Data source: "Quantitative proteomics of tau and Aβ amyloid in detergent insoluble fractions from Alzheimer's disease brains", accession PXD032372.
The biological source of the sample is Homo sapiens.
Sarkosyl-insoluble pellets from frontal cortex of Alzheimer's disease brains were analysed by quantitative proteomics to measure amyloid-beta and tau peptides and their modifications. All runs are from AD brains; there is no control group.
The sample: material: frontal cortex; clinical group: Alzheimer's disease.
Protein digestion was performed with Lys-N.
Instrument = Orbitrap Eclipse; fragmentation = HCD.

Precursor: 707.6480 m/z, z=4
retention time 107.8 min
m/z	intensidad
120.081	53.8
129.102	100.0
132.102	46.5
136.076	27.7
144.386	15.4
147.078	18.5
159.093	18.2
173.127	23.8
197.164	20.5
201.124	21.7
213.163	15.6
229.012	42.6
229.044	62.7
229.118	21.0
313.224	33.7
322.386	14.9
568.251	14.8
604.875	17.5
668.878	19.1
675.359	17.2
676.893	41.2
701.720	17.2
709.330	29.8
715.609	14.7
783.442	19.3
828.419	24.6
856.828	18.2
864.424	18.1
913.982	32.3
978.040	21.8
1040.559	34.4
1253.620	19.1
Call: KALPSSEDLVKLAPDFDKIVESLSLL
P(correct): 90%
Other possibilities: none close
Formula: C129H215N29O41
Calculated monoisotopic mass: 2826.5630 Da
Precursor error: -0.0 ppm
Explained intensity: 32%
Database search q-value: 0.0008
Protein: Dynamin-like GTPase OPA1, mitochondrial (OPA1, O60313)
Protein's organism: Homo sapiens
Neutral mass: 2826.563 Da
Residues whose order the peaks leave open: K1-L3, P4-D8, L9-V10, K11-A13, P14-D17, I19-L25
Annotation: 120.081 (F immonium); 132.102 (y1); 313.224 (b3); 676.893 (b13²⁺); 828.419 (b8); 913.982 (b17²⁺); 978.040 (b18²⁺); 1040.559 (b10)